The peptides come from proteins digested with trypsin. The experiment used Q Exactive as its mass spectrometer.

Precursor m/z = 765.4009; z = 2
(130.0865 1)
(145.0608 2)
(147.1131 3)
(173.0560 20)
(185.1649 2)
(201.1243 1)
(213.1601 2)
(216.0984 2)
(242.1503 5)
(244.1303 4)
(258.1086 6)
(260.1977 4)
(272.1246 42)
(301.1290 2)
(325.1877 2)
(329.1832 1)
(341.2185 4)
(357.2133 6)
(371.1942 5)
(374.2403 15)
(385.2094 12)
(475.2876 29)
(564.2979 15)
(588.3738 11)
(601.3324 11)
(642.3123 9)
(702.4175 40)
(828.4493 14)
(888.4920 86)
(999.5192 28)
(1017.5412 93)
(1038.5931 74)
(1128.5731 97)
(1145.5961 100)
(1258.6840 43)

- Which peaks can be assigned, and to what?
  {"130.0865": "y1-NH3", "145.0608": "a1", "147.1131": "y1", "173.0560": "b1", "185.1649": "int VI-CO", "213.1601": "int VI", "216.0984": "int TN", "242.1503": "int IQ", "244.1303": "a2", "258.1086": "int QE", "260.1977": "y2", "272.1246": "b2", "301.1290": "int WN", "329.1832": "int NLT", "341.2185": "int VIQ", "357.2133": "a3", "371.1942": "int IQE", "374.2403": "y3", "385.2094": "b3", "475.2876": "y4", "564.2979": "y9-H2O²⁺", "588.3738": "y5", "642.3123": "b5", "702.4175": "y6", "888.4920": "y7", "999.5192": "y8-H2O", "1017.5412": "y8", "1128.5731": "y9-NH3", "1145.5961": "y9", "1258.6840": "y10"}

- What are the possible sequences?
  [Carbamyl]-EVIQEWNLTNIK
How sure: probable

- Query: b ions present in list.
  b1, b2, b3 and b5.

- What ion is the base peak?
  m/z 1145.5961 is identified as y9, representing the last 9 residues (QEWNLTNIK), charge 1+.

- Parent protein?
  Talin-1 (TLN1, Q9Y490), residues 346 to 357.